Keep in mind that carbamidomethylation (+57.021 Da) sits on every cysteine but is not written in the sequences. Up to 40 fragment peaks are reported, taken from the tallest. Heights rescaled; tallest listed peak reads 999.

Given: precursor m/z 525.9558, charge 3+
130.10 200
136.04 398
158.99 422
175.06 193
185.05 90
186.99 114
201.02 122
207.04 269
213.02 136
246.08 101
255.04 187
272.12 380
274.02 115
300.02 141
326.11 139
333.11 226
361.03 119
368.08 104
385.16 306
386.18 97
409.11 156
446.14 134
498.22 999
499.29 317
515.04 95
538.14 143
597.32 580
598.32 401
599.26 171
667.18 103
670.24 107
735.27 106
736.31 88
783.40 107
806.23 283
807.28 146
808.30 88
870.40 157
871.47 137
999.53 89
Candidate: AYGATLESWVIIPR - very strong, 99%
Molecular formula: C74H114N18O20 | Monoisotopic mass: 1574.8457 Da | Mass error: -0.1 ppm | Matched intensity: 57% | Taxon: Trichodesmium erythraeum | Neutral mass: 1574.846 Da
Fragment matches: Y immonium 136.04; W immonium 158.99; y1+ 175.06; a2+ 207.04; y2-NH3+ 255.04; y2+ 272.12; b3-H2O+ 274.02; y3+ 385.16; y3+ 13C 386.18; b5-H2O+ 446.14; y4+ 498.22; y4+ 13C 499.29; y5+ 597.32; y6+ 783.40; y7+ 870.40; y8+ 999.53

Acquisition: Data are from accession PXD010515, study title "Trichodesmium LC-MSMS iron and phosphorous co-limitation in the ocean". Origin (species): Trichodesmium erythraeum IMS101. The sample: strain: IMS101. enzyme=trypsin. Instrument of acquisition: Orbitrap Fusion. Fragment tolerance: 0.5 m/z.